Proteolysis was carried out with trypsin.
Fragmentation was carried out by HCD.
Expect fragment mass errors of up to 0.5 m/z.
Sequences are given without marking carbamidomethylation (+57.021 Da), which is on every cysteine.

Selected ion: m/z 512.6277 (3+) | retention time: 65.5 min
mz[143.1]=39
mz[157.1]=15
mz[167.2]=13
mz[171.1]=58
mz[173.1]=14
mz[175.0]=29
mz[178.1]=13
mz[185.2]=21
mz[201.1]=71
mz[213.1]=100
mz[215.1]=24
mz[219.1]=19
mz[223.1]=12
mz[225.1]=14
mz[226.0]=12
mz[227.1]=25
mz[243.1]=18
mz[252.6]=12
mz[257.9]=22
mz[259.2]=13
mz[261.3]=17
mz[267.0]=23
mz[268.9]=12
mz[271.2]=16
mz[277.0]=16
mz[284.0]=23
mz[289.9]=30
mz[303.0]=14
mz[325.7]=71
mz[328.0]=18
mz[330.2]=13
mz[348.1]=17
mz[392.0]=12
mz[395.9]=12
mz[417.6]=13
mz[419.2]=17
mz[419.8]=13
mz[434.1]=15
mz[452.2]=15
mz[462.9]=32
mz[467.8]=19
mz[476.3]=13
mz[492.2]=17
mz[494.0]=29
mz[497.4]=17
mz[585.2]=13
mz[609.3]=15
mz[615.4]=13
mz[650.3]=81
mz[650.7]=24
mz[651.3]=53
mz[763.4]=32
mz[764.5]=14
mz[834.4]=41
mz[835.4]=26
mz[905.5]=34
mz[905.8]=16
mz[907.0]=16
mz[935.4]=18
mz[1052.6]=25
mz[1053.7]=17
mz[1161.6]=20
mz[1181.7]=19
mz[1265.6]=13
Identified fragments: 175.0 = y1+ +R; 650.3 = y6+; 325.7 = y6++; 763.4 = y7+ +L; 834.4 = y8+ +A; 417.6 = y8++; 905.5 = y9+ +A; 1052.6 = y10+ +F; 1181.7 = y11+ +E; 171.1 = b2+ +VA; 284.0 = b3+ +L; 157.1 = y1-H2O+; 143.1 = a2+; 764.5 = y7+ M+1; 835.4 = y8+ M+1; 1053.7 = y10+ M+1
Suggested sequence: VALAEFAALHGPALR
Reliability: confident, 99%
Could also be: none close
Explained intensity: 35%
Bonds covered: 9 of 14
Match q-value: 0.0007
Order not shown by the fragments: V1-A2, H10-L14